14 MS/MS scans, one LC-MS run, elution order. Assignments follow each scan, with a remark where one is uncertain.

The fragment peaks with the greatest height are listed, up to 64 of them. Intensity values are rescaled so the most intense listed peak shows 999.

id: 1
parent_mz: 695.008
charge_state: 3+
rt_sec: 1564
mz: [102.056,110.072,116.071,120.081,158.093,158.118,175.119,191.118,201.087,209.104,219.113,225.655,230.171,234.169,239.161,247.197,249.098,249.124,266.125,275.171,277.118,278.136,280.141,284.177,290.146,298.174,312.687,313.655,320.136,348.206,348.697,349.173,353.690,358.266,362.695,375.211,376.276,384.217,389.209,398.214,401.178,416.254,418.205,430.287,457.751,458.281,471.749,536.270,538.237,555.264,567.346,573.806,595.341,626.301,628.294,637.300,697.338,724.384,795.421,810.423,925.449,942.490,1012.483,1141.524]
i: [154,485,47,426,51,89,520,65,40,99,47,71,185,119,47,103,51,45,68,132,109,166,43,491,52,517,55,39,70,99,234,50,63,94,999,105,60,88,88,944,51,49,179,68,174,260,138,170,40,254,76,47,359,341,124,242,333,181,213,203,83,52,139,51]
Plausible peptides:
1) [+229.1629]-K[+100.0160]HEAFESDLAAHQDR (prob. 0.85)
Elemental formula: C86[13C]4H136N25[15N]O31
Cleavages seen: 14 of 14
Observed mass: 2082.002 Da
Residues whose order the peaks leave open: none
Assigned peaks: 175.119 [y1], 290.146 [y2], 418.205 [y3], 555.264 [y4], 278.136 [y4++], 626.301 [y5], 313.655 [y5++], 697.338 [y6], 349.173 [y6++], 810.423 [y7], 925.449 [y8], 1012.483 [y9], 1141.524 [y10], 458.281 [b1], 595.341 [b2], 298.174 [b2++], 724.384 [b3], 362.695 [b3++], 795.421 [b4], 398.214 [b4++], 942.490 [b5], 471.749 [b5++], 536.270 [b6++], 637.300 [b8++], 158.093 [y1-NH3], 401.178 [y3-NH3], 538.237 [y4-NH3], 353.690 [b3-H2O++], 389.209 [b4-H2O++], 628.294 [b8-H2O++], 430.287 [a1], 567.346 [a2], 191.118 [AF-CO internal], 201.087 [EA internal], 209.104 [AH internal], 219.113 [AF internal], 249.124 [FE-CO internal], 266.125 [HQ internal], 277.118 [FE internal], 280.141 [AAH internal], 102.056 [imm E], 110.072 [imm H], 120.081 [imm F], 230.171 [cleaved tag]

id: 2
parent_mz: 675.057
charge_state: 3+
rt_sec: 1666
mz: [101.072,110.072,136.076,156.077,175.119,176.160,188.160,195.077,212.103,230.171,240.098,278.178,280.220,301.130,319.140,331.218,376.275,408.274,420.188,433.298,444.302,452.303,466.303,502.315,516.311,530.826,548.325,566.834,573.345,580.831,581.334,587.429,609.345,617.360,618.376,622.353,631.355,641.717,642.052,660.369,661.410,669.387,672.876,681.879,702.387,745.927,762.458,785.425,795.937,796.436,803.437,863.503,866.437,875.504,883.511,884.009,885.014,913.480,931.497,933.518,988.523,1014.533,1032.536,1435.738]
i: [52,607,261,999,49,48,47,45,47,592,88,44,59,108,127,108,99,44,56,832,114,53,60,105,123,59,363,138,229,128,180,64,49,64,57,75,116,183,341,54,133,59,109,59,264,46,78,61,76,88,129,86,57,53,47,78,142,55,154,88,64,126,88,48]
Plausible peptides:
1) [+229.1629]-K[+229.1629]K[+100.0160]SEETTIDGK[+229.1629] (prob. 0.90)
Elemental formula: C79[13C]12H154N17[15N]3O30
Cleavages seen: 9 of 10
Observed mass: 2022.149 Da
Residues whose order the peaks leave open: S3-E4
Assigned peaks: 376.275 [y1], 433.298 [y2], 548.325 [y3], 661.410 [y4], 762.458 [y5], 863.503 [y6], 587.429 [b1], 408.274 [b2++], 516.311 [b4++], 580.831 [b5++], 631.355 [b6++], 681.879 [b7++], 795.937 [b9++], 622.353 [b6-H2O++], 672.876 [b7-H2O++], 669.387 [p-NH3+++], 230.171 [cleaved tag], 581.334 [b5++ isotope], 796.436 [b9++ isotope]

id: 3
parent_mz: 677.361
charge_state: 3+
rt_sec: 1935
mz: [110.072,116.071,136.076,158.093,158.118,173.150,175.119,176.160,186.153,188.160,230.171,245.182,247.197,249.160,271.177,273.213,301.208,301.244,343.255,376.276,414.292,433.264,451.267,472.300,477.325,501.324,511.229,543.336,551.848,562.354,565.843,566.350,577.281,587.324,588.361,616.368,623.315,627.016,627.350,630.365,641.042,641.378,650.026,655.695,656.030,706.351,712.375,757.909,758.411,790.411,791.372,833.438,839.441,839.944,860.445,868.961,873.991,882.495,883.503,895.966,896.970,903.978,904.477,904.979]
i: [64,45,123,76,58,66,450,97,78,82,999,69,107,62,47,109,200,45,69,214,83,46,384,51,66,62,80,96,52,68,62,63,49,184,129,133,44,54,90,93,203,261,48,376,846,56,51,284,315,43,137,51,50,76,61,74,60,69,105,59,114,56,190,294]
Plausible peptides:
1) [+229.1629]-AIETK[+229.1629]EEM[+15.9949]GDYIR picked at isotope +1 (prob. 0.99)
Elemental formula: C82[13C]8H147N19[15N]2O29S
Cleavages seen: 9 of 12
Observed mass: 2029.061 Da (M+1 peak)
Residues whose order the peaks leave open: T4-K5, G9-D10, Y11-I12
Assigned peaks: 175.119 [y1], 451.267 [y3], 623.315 [y5], 301.208 [b1], 414.292 [b2], 543.336 [b3], 501.324 [b5++], 565.843 [b6++], 630.365 [b7++], 158.093 [y1-NH3], 271.177 [y2-NH3], 706.351 [y6-CH4SO], 273.213 [a1], 655.695 [p-CH4SO+++], 136.076 [imm Y], 230.171 [cleaved tag], 566.350 [b6++ isotope], 656.030 [p-CH4SO+++ isotope]

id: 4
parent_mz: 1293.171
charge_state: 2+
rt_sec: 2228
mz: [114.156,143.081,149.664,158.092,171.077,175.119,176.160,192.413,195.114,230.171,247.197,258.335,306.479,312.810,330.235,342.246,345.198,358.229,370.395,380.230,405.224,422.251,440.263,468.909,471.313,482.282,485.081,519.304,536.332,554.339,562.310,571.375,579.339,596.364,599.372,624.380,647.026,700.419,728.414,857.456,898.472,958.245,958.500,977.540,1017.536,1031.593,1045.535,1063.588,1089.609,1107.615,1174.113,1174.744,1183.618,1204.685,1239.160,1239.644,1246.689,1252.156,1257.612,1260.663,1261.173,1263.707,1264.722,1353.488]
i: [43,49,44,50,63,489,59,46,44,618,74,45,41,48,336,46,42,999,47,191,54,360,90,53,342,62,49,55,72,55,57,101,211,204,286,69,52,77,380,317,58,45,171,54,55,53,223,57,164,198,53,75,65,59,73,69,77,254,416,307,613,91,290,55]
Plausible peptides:
1) [+229.1629]-QLQEETSPDGIM[+15.9949]TEALPPARR picked at isotope +1 (prob. 0.98)
Elemental formula: C106[13C]4H183N30[15N]O38S
Cleavages seen: 10 of 20
Observed mass: 2584.327 Da (M+1 peak)
Residues whose order the peaks leave open: P8-D9, G10-L16, P17-R20
Assigned peaks: 175.119 [y1], 596.364 [y5], 358.229 [b1], 471.313 [b2], 599.372 [b3], 728.414 [b4], 857.456 [b5], 958.500 [b6], 1045.535 [b7], 1257.612 [b9], 158.092 [y1-NH3], 482.282 [y4-NH3], 579.339 [y5-NH3], 330.235 [a1], 571.375 [a3], 700.419 [a4], 1017.536 [a7], 1260.663 [p-CH4SO++], 195.114 [PP internal], 422.251 [PPAR internal], 230.171 [cleaved tag], 1261.173 [p-CH4SO++ isotope]

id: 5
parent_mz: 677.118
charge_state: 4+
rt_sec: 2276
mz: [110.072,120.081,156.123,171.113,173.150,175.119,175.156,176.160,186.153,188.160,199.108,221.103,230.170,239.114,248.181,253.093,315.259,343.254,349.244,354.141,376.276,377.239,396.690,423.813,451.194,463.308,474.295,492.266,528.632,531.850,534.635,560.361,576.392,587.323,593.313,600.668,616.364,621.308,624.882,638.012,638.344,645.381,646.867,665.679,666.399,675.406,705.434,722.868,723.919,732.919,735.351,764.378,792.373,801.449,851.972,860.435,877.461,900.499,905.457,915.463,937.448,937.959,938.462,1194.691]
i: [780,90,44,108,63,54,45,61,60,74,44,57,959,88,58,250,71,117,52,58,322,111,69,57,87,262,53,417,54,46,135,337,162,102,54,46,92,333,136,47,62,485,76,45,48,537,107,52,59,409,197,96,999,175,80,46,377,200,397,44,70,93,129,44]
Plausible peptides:
1) [+229.1629]-FDENGLPTHDTEGK[+229.1629]ELSK[+229.1629] picked at isotope +1 (prob. 0.99)
Elemental formula: C110[13C]12H193N26[15N]3O39
Cleavages seen: 17 of 17
Observed mass: 2704.443 Da (M+1 peak)
Residues whose order the peaks leave open: none
Assigned peaks: 376.276 [y1], 463.308 [y2], 576.392 [y3], 705.434 [y4], 531.850 [y5++], 560.361 [y6++], 624.882 [y7++], 675.406 [y8++], 732.919 [y9++], 801.449 [y10++], 534.635 [y10+++], 851.972 [y11++], 900.499 [y12++], 600.668 [y12+++], 377.239 [b1], 492.266 [b2], 621.308 [b3], 735.351 [b4], 792.373 [b5], 905.457 [b6], 616.364 [y7-NH3++], 666.399 [y8-H2O++], 723.919 [y9-H2O++], 349.244 [a1], 593.313 [a3], 764.378 [a5], 877.461 [a6], 171.113 [GL internal], 199.108 [PT internal], 221.103 [TH-H2O internal], 239.114 [TH internal], 253.093 [HD internal], 354.141 [THD internal], 451.194 [PTHD internal], 645.381 [TEGK[+229.1629] internal], 110.072 [imm H], 120.081 [imm F], 230.170 [cleaved tag]

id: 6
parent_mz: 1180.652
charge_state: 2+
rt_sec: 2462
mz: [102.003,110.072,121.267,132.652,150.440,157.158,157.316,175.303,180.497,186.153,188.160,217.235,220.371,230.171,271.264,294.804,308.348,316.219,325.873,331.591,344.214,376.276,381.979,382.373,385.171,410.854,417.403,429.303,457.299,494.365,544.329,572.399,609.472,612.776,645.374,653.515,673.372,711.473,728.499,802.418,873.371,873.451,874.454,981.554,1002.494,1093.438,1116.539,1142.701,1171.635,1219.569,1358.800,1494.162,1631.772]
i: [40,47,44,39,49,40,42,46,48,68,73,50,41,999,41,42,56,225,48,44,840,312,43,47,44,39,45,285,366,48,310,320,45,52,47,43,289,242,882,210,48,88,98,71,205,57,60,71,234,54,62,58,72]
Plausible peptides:
1) [+229.1629]-NLSEEAENTISVDRPVK[+229.1629] picked at isotope +1 (prob. 0.99)
Elemental formula: C95[13C]8H173N25[15N]2O35
Cleavages seen: 12 of 16
Observed mass: 2359.289 Da (M+1 peak)
Residues whose order the peaks leave open: I10-D13, P15-V16
Assigned peaks: 376.276 [y1], 572.399 [y3], 728.499 [y4], 1142.701 [y8], 344.214 [b1], 457.299 [b2], 544.329 [b3], 673.372 [b4], 802.418 [b5], 873.451 [b6], 1002.494 [b7], 1116.539 [b8], 711.473 [y4-NH3], 316.219 [a1], 429.303 [a2], 645.374 [a4], 1171.635 [p-NH3++], 230.171 [cleaved tag], 874.454 [b6 isotope]

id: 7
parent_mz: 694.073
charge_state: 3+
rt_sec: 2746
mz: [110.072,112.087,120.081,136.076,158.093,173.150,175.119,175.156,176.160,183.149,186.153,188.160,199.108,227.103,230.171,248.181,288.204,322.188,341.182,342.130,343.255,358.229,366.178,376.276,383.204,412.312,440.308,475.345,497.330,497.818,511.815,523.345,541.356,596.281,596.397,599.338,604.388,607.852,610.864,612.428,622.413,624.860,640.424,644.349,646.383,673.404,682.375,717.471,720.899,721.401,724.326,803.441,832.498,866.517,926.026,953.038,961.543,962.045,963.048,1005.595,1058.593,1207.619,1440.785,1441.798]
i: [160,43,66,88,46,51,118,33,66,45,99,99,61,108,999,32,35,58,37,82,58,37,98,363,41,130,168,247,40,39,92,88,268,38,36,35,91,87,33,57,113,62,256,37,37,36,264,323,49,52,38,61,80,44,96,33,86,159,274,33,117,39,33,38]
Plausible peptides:
1) [+229.1629]-PITVPERPEDLEVK[+229.1629] (prob. 0.99)
Elemental formula: C88[13C]8H160N20[15N]2O28
Cleavages seen: 11 of 13
Observed mass: 2079.197 Da
Residues whose order the peaks leave open: P1-I2, P5-E6
Assigned peaks: 376.276 [y1], 475.345 [y2], 604.388 [y3], 717.471 [y4], 832.498 [y5], 961.543 [y6], 1058.593 [y7], 607.852 [y8++], 1440.785 [y10], 720.899 [y10++], 440.308 [b2], 541.356 [b3], 640.424 [b4], 866.517 [b6], 511.815 [b7++], 624.860 [b9++], 682.375 [b10++], 803.441 [b12++], 599.338 [y8-NH3++], 523.345 [b3-H2O], 622.413 [b4-H2O], 1005.595 [b7-NH3], 412.312 [a2], 612.428 [a4], 199.108 [PE-CO internal], 227.103 [PE internal], 342.130 [PED internal], 383.204 [PER internal], 724.326 [PERPED internal], 112.087 [imm R-NH3], 230.171 [cleaved tag], 721.401 [y10++ isotope], 1441.798 [y10 isotope]

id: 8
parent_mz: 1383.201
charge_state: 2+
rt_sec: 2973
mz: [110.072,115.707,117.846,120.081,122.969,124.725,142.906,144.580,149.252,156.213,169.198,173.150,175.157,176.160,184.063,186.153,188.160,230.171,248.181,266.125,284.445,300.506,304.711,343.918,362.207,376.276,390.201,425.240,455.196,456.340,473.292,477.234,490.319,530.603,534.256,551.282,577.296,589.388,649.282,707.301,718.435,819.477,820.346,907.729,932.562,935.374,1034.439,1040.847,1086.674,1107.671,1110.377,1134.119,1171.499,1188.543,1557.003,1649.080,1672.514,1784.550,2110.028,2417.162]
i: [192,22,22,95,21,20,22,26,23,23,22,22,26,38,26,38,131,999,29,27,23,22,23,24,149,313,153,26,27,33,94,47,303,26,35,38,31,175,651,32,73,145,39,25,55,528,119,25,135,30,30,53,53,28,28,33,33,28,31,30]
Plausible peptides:
1) [+229.1629]-C[+57.0215]SGN[+0.9840]GGGDVHQGFQSLLTEVNK[+229.1629] picked at isotope +2 (prob. 0.90)
Elemental formula: C111[13C]8H189N31[15N]2O40S
Cleavages seen: 14 of 21
Observed mass: 2764.387 Da (M+2 peak)
Residues whose order the peaks leave open: Q11-L16
Assigned peaks: 376.276 [y1], 490.319 [y2], 589.388 [y3], 718.435 [y4], 819.477 [y5], 932.562 [y6], 390.201 [b1], 477.234 [b2], 534.256 [b3], 649.282 [b4], 820.346 [b7], 935.374 [b8], 1034.439 [b9], 1171.499 [b10], 473.292 [y2-NH3], 362.207 [a1], 266.125 [HQ internal], 110.072 [imm H], 120.081 [imm F], 230.171 [cleaved tag]

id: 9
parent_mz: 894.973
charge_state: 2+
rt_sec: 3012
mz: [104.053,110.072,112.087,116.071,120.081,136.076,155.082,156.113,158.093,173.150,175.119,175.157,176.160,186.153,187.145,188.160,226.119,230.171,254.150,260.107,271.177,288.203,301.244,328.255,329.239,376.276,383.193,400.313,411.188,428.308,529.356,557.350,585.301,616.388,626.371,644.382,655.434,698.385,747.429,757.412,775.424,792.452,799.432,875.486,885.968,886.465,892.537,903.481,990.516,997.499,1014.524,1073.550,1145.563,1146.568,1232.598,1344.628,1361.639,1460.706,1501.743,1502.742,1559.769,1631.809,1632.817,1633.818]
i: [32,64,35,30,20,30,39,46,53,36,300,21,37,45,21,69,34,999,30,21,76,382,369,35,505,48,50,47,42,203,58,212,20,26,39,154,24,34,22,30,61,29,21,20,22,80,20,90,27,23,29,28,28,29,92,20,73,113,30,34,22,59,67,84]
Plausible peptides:
1) [+229.1629]-VVESMQSTLD[-18.0106]AEIR (prob. 0.75)
2) [+229.1629]-VVESMQSTLDAE[-18.0106]IR (prob. 0.10)
Observed mass: 1787.931 Da
Assigned peaks, assuming the first: 175.119 [y1], 288.203 [y2], 585.301 [y5], 698.385 [y6], 799.432 [y7], 886.465 [y8], 1014.524 [y9], 1145.563 [y10], 1232.598 [y11], 1361.639 [y12], 1460.706 [y13], 329.239 [b1], 428.308 [b2], 557.350 [b3], 644.382 [b4], 775.424 [b5], 903.481 [b6], 990.516 [b7], 1501.743 [b12], 158.093 [y1-NH3], 271.177 [y2-NH3], 997.499 [y9-NH3], 626.371 [b4-H2O], 757.412 [b5-H2O], 1073.550 [b8-H2O], 301.244 [a1], 400.313 [a2], 529.356 [a3], 616.388 [a4], 747.429 [a5], 875.486 [a6], 885.968 [p-H2O++], 260.107 [MQ internal], 383.193 [TLD[-18.0106]A internal], 411.188 [LD[-18.0106]AE internal], 104.053 [imm M], 112.087 [imm R-NH3], 230.171 [cleaved tag], 1146.568 [y10 isotope], 1502.742 [b12 isotope]

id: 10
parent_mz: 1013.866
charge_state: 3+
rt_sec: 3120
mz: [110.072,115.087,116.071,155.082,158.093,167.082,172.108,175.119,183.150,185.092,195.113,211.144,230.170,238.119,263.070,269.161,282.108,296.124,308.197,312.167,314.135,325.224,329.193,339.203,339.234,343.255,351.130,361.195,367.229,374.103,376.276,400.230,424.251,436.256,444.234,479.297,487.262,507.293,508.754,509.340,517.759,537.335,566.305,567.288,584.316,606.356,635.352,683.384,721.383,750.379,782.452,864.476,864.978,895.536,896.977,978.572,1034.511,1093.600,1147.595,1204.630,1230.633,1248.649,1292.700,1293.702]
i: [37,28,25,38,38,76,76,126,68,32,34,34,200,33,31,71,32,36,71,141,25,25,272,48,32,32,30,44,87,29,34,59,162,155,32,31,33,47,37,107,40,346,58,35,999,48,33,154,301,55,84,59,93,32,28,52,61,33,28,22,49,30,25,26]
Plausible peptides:
1) [+229.1629]-HGLSD[-18.0106]PSEITPPIQAQDM[+15.9949]IVVPSAPGR (prob. 0.55)
2) [+229.1629]-HGLS[-18.0106]DPSEITPPIQAQDM[+15.9949]IVVPSAPGR (prob. 0.30)
Observed mass: 3038.576 Da
Assigned peaks, assuming the first: 175.119 [y1], 329.193 [y3], 400.230 [y4], 487.262 [y5], 584.316 [y6], 683.384 [y7], 782.452 [y8], 895.536 [y9], 367.229 [b1], 424.251 [b2], 537.335 [b3], 721.383 [b5], 361.195 [b5++], 1034.511 [b8], 517.759 [b8++], 1147.595 [b9], 1248.649 [b10], 158.093 [y1-NH3], 312.167 [y3-NH3], 566.305 [y6-H2O], 567.288 [y6-NH3], 978.572 [y10-CH4SO], 1093.600 [y11-CH4SO], 1292.700 [y13-CH4SO], 606.356 [b4-H2O], 444.234 [b7-H2O++], 508.754 [b8-H2O++], 1230.633 [b10-H2O], 339.234 [a1], 509.340 [a3], 155.082 [PG internal], 167.082 [PS-H2O internal], 183.150 [PI-CO internal], 185.092 [PS internal], 195.113 [PP internal], 211.144 [PI internal], 263.070 [DM[+15.9949] internal], 282.108 [SD[-18.0106]P internal], 296.124 [PSE-H2O internal], 308.197 [PPI internal], 314.135 [PSE internal], 339.203 [PIQ internal], 436.256 [PPIQ internal], 507.293 [PPIQA internal], 635.352 [PPIQAQ internal], 110.072 [imm H], 230.170 [cleaved tag], 1293.702 [y13-CH4SO isotope]

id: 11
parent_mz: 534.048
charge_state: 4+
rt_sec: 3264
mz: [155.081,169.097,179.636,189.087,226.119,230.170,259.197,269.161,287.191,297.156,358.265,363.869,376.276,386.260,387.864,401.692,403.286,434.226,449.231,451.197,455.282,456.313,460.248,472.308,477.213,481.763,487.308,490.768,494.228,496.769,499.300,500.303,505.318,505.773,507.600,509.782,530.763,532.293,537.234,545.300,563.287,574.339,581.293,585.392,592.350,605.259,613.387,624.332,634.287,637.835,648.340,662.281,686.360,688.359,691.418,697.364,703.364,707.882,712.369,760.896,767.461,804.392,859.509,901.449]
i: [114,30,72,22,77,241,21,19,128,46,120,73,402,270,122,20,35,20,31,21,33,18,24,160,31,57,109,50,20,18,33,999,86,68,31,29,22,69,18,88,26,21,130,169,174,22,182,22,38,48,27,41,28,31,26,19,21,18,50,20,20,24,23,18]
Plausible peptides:
1) [+229.1629]-GVNLPGAAVDLPAVSEK[+229.1629] and a calcium ion in place of two protons (+37.947 Da), position not fixed by the fragments (prob. 0.90)
Observed mass: 2132.163 Da
Assigned peaks: 376.276 [y1], 505.318 [y2], 592.350 [y3], 691.418 [y4], 859.509 [y6], 563.287 [y8++], 648.340 [y10++], 712.369 [y12++], 760.896 [y13++], 287.191 [b1], 386.260 [b2], 500.303 [b3], 613.387 [b4], 767.461 [b6], 487.308 [y2-H2O], 574.339 [y3-H2O], 703.364 [y12-H2O++], 259.197 [a1], 358.265 [a2], 472.308 [a3], 585.392 [a4], 155.081 [PG internal], 169.097 [PA internal], 226.119 [PGA internal], 297.156 [PGAA internal], 230.170 [cleaved tag]

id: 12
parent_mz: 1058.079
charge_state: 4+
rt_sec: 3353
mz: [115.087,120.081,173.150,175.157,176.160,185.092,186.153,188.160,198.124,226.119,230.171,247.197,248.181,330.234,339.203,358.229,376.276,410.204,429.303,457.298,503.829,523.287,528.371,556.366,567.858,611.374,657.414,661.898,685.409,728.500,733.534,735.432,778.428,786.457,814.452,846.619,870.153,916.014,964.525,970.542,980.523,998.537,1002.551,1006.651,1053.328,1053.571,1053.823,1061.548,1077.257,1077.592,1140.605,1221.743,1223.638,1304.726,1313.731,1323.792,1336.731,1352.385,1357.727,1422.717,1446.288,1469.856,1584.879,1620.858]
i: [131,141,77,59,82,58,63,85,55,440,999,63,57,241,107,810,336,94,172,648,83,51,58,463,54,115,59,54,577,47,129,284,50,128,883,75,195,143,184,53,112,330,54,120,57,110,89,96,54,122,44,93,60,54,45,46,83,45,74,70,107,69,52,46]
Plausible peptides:
1) [+229.1629]-QVVEEPSPQLPADK[+229.1629]FSADFVDFTSQC[+57.0215]LK[+229.1629]K[+229.1629] picked at isotope +2 (prob. 0.99)
Elemental formula: C180[13C]16H308N40[15N]4O56S
Cleavages seen: 19 of 28
Observed mass: 4228.287 Da (M+2 peak)
Residues whose order the peaks leave open: P6-S7, P8-Q9, P11-D13, K14-D18, F19-V20
Assigned peaks: 376.276 [y1], 733.534 [y2], 846.619 [y3], 1006.651 [y4], 503.829 [y4++], 567.858 [y5++], 1221.743 [y6], 611.374 [y6++], 661.898 [y7++], 1469.856 [y8], 735.432 [y8++], 1584.879 [y9], 916.014 [y11++], 1304.726 [y16++], 870.153 [y16+++], 1446.288 [y19++], 964.525 [y19+++], 1077.257 [y22+++], 358.229 [b1], 457.298 [b2], 556.366 [b3], 685.409 [b4], 814.452 [b5], 998.537 [b7], 1223.638 [b9], 1336.731 [b10], 980.523 [b7-H2O], 330.234 [a1], 429.303 [a2], 528.371 [a3], 657.414 [a4], 786.457 [a5], 970.542 [a7], 1053.328 [p-NH3++++], 185.092 [PS internal], 198.124 [PQ-CO internal], 226.119 [PQ internal], 339.203 [PQL internal], 410.204 [PSPQ internal], 523.287 [PSPQL internal], 120.081 [imm F], 230.171 [cleaved tag], 1053.571 [p-NH3++++ isotope], 1053.823 [p-NH3++++ 2nd isotope], 1077.592 [y22+++ isotope]

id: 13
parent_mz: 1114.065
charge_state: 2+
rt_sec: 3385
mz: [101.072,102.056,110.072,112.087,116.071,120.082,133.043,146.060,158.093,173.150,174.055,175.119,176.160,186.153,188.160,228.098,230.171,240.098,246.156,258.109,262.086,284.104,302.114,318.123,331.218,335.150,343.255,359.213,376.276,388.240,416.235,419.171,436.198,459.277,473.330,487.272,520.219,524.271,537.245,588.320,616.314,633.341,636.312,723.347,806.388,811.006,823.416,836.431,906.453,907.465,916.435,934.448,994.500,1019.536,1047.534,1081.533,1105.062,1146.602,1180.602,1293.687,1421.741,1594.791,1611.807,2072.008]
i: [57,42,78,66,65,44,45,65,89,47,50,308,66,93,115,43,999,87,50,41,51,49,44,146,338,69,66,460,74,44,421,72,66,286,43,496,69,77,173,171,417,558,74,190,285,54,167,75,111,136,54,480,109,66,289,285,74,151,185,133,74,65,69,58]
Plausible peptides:
1) [+229.1629]-EGAEW[+3.9949]QLVSSAISVTTC[+57.0215]R (prob. 0.90)
Elemental formula: C91[13C]4H156N25[15N]O33S
Cleavages seen: 17 of 17
Observed mass: 2226.115 Da
Residues whose order the peaks leave open: none
Assigned peaks: 175.119 [y1], 335.150 [y2], 436.198 [y3], 537.245 [y4], 636.312 [y5], 723.347 [y6], 836.431 [y7], 907.465 [y8], 994.500 [y9], 1081.533 [y10], 1180.602 [y11], 1293.687 [y12], 1421.741 [y13], 1611.807 [y14], 906.453 [y16++], 359.213 [b1], 416.235 [b2], 487.272 [b3], 616.314 [b4], 806.388 [b5], 934.448 [b6], 1047.534 [b7], 1146.602 [b8], 158.093 [y1-NH3], 318.123 [y2-NH3], 419.171 [y3-NH3], 520.219 [y4-NH3], 1594.791 [y14-NH3], 916.435 [b6-H2O], 331.218 [a1], 388.240 [a2], 459.277 [a3], 588.320 [a4], 1019.536 [a7], 1105.062 [p-H2O++], 240.098 [GAE-H2O internal], 258.109 [GAE internal], 262.086 [TC[+57.0215] internal], 101.072 [imm Q], 102.056 [imm E], 112.087 [imm R-NH3], 133.043 [imm C(cam)], 230.171 [cleaved tag]

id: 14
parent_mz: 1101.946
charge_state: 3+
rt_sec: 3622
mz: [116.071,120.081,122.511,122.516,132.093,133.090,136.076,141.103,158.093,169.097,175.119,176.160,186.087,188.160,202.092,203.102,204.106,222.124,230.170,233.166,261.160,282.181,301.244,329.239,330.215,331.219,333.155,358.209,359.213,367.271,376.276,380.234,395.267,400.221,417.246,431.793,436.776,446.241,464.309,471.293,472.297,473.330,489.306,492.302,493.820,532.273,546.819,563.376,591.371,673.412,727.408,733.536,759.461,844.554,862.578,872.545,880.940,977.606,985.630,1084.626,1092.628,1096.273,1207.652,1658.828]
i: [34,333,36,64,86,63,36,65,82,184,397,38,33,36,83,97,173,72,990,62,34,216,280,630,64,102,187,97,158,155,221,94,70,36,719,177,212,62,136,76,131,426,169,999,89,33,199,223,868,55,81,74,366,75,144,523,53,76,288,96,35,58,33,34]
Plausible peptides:
1) [+229.1629]-VYVPALIFGQLLTSSNYDDDEK[+229.1629]K[+229.1629] picked at isotope +1 (prob. 0.99)
Elemental formula: C143[13C]12H243N30[15N]3O45
Cleavages seen: 13 of 22
Observed mass: 3302.816 Da (M+1 peak)
Residues whose order the peaks leave open: P4-A5, F8-T13, S14-Y17
Assigned peaks: 376.276 [y1], 733.536 [y2], 367.271 [y2++], 862.578 [y3], 431.793 [y3++], 977.606 [y4], 489.306 [y4++], 1092.628 [y5], 546.819 [y5++], 1207.652 [y6], 1658.828 [y10], 329.239 [b1], 492.302 [b2], 591.371 [b3], 759.461 [b5], 872.545 [b6], 985.630 [b7], 301.244 [a1], 464.309 [a2], 563.376 [a3], 844.554 [a6], 141.103 [PA-CO internal], 158.093 [GQ-CO internal], 169.097 [PA internal], 186.087 [GQ internal], 233.166 [IF-CO internal], 261.160 [IF internal], 282.181 [PAL internal], 333.155 [FGQ internal], 395.267 [PALI internal], 446.241 [IFGQ internal], 120.081 [imm F], 136.076 [imm Y], 230.170 [cleaved tag]

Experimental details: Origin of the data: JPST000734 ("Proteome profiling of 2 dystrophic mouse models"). The sample was sourced from Mus musculus. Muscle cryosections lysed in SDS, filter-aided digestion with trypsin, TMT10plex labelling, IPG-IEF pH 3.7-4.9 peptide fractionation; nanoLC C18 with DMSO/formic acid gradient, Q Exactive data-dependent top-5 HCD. Sample conditions: strain: C57BL/6 background; material: tibialis anterior muscle; health: mixed: healthy and Duchenne muscular dystrophy models; time: 16 weeks of age; multiplexed genotypes: wild type, mdx, mdx52 (3 mice each); fraction: IEF fraction 45. Digest: trypsin. Recorded with HCD fragmentation (instrument: Q Exactive).